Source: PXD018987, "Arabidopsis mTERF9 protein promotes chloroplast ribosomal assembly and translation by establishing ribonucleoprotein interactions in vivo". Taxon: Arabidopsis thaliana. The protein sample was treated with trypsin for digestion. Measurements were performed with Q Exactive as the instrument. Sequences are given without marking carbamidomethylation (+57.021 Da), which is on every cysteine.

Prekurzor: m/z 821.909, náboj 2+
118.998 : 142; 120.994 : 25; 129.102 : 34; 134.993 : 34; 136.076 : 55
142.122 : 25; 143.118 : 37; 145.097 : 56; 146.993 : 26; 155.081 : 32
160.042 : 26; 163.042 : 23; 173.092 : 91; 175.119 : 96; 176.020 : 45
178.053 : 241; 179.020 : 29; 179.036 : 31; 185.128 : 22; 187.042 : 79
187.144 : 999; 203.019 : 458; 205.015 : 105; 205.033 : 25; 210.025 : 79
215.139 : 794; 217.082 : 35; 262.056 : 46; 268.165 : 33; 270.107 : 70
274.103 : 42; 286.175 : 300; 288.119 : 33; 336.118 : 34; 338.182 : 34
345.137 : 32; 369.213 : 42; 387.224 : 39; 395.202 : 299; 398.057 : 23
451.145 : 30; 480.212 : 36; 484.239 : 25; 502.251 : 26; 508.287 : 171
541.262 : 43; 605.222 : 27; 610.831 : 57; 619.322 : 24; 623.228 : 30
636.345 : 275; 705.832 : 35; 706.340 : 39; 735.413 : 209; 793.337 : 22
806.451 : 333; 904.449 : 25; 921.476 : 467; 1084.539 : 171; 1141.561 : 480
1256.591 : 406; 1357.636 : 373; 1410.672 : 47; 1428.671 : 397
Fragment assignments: Y immonium 136.08, int. AT-CO 145.10, int. AT-H2O 155.08, int. AT 173.09, y1 175.12, int. LA 185.13, a2 187.14, b2 215.14, int. TD 217.08, b3-H2O 268.17, int. ATD-H2O 270.11, int. TDG 274.10, b3 286.18, int. ATD 288.12, int. DGY 336.12, y2 338.18, int. ATDG 345.14, b4-H2O 369.21, b4 387.22, y3 395.20, int. DGYD 451.15, b5-H2O 484.24, b5 502.25, y4 508.29, b6-H2O 541.26, y5-NH3 619.32, y5 636.35, y13-H2O++ 705.83, y13-H2O++ iso1 706.34, y6 735.41, y7 806.45, y8-NH3 904.45, y8 921.48, y9 1084.54, y10 1141.56, y11 1256.59, y12 1357.64, y13-H2O 1410.67, y13 1428.67
Rank 1: TLATDGYDAVQIGYR
P(correct): 0.99
Next best: -
Modifications: none
Share of listed intensity explained: 80%
Bond coverage: 13 of 14
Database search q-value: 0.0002